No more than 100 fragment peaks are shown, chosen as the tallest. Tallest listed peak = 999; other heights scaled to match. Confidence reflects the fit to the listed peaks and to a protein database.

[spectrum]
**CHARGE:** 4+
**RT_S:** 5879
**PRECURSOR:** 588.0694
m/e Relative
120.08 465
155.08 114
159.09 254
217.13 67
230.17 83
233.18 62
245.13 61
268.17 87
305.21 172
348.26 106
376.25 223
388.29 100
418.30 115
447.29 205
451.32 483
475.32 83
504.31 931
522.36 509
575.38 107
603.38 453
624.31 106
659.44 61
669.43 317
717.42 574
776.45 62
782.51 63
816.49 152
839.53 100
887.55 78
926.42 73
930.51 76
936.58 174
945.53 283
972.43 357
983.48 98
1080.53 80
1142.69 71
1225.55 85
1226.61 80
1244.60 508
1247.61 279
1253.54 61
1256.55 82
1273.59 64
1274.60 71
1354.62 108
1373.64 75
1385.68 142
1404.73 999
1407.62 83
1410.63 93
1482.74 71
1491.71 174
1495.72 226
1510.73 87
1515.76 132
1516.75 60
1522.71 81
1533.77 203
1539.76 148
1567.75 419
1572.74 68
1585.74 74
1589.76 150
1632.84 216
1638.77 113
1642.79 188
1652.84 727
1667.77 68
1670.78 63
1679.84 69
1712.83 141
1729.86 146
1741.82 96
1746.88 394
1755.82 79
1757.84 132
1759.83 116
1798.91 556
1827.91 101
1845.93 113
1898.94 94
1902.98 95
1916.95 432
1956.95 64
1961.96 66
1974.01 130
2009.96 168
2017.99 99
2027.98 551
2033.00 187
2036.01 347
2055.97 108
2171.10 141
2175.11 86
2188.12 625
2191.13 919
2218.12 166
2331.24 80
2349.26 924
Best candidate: [TMTpro]-AAGVNVEPFWPGLFAK[TMTpro] plus a calcium ion in place of two protons (+37.947 Da), site not determined, fairly confident
Marked peaks:
b3: 504.31
p: 2349.26
b5: 717.42
y2: 522.36
y1: 451.32
imm. F: 120.08
b4: 603.38
b12: 1567.75
y12: 1746.88
y3: 669.43
imm. W: 159.09
b1: 376.25
y11: 1632.84
b2: 447.29
y10: 1533.77
y6: 936.58
intact tag: 305.21
b6: 816.49
a12: 1539.76
y12-NH3: 1729.86
y10-H2O: 1515.76
y15: 1974.01
a4: 575.38
a1: 348.26
b14: 1827.91
y5: 839.53
b7: 983.48
y14: 1902.98
b15: 1898.94
int(PGL): 268.17
b11: 1510.73
b8: 1080.53
a11: 1482.74
y4: 782.51
y10-NH3: 1516.75

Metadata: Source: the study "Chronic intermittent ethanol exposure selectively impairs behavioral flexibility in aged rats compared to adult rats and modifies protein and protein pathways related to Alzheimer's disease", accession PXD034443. The sample analysed here came from Rattus norvegicus. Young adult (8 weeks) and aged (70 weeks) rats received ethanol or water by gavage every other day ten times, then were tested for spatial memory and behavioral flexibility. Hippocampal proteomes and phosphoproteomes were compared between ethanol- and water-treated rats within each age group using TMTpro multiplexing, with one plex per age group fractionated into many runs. Experimental condition: material: hippocampus; time: aged (70 weeks old at start); tmt mix: ethanol gavage and water gavage rats; fraction: 18. enzyme=trypsin. The peptides were measured on Q Exactive HF.